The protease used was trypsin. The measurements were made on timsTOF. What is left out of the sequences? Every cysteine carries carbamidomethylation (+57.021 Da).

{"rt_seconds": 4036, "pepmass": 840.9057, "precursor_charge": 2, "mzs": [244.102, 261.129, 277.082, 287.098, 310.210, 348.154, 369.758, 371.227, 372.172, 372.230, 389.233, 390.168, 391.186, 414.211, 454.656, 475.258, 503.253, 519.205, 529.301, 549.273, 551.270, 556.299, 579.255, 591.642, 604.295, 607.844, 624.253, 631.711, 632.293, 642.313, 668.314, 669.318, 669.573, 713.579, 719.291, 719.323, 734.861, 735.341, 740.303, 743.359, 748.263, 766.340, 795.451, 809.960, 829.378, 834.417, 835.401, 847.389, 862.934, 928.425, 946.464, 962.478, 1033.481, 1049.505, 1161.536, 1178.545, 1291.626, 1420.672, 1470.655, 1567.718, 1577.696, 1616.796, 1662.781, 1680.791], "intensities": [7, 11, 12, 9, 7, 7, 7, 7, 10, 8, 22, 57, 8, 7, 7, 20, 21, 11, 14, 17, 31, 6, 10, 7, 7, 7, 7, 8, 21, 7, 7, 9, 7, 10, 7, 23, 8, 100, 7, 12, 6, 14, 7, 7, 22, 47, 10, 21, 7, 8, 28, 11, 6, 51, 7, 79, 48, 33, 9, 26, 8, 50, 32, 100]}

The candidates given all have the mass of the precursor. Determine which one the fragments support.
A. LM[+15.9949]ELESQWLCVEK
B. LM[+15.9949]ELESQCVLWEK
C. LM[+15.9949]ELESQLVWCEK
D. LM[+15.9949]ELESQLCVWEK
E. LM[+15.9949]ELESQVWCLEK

Option E.

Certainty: 0.90
Fragment ions: b(2) = 261.129, internal M[+15.9949]E = 277.082, y(3)-H2O = 371.227, internal ELE = 372.172, y(3) = 389.233, b(3) = 390.168, internal QVW = 414.211, a(4) = 475.258, b(4) = 503.253, y(4) = 549.273, a(5) = 604.295, b(5) = 632.293, b(6) = 719.323, y(5) = 735.341, b(7)-H2O = 829.378, y(6) = 834.417, b(7) = 847.389, b(8) = 946.464, y(7) = 962.478, y(8) = 1049.505, y(9)-NH3 = 1161.536, y(9) = 1178.545, y(10) = 1291.626, y(11) = 1420.672, y(12) = 1567.718, precursor = 1680.791